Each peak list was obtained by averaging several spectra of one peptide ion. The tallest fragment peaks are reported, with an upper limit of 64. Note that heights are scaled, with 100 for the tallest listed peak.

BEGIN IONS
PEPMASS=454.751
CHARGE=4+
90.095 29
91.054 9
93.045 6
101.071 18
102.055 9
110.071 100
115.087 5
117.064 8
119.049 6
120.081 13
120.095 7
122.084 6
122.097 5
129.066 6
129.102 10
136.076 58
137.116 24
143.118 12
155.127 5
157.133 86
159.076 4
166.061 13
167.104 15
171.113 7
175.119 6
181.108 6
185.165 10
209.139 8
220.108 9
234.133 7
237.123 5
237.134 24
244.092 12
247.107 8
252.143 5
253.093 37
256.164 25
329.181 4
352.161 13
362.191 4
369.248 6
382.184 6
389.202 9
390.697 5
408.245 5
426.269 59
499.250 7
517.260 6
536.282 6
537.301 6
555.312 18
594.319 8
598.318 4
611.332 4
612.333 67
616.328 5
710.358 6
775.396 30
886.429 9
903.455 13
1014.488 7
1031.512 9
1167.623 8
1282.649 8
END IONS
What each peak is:
y2 +AR[Label:13C(6)15N(4)]: 256.164
y3 +L: 369.248
y4 +G: 426.269
y5 +E: 555.312
y6 +G: 612.333
y7 +Y: 775.396
y8 +Q: 903.455
y9 +Q: 1031.512
y10 +K[Label:13C(6)15N(2)]: 1167.623
y11 +D: 1282.649
y12(2+) +H: 710.358
y5-18: 537.301
y6-18: 594.319
y8-17: 886.429
y9-17: 1014.488
a2: 157.133
internal-GL-28: 143.118
internal-GL: 171.113
internal-VH-28: 209.139
internal-VH: 237.134
internal-GEG: 244.092
internal-DK[Label:13C(6)15N(2)]: 252.143
internal-HD: 253.093
internal-VHD: 352.161
internal-HDK[Label:13C(6)15N(2)]: 389.202
internal-HDK[Label:13C(6)15N(2)]Q: 517.260
Imm-Q: 101.071
Imm-E: 102.055
Imm-H: 110.071
Imm-Y: 136.076
Putative peptide: IAIVHDK[Label:13C(6)15N(2)]QQYGEGLAR[Label:13C(6)15N(4)]
Confidence in the match: 0.99
Lower-ranked matches: none found
Modifications: a heavy SILAC label on K7 and a heavy SILAC label on R16; Elemental formula: C67[13C]12H128N18[15N]6O24; Share of listed intensity explained: 72%; Bonds covered: 11 of 15; Protein's organism: Escherichia coli; Order not shown by the fragments: I1-V4, A15-R16

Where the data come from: The sample comes from Escherichia coli. Fragmentation method: HCD.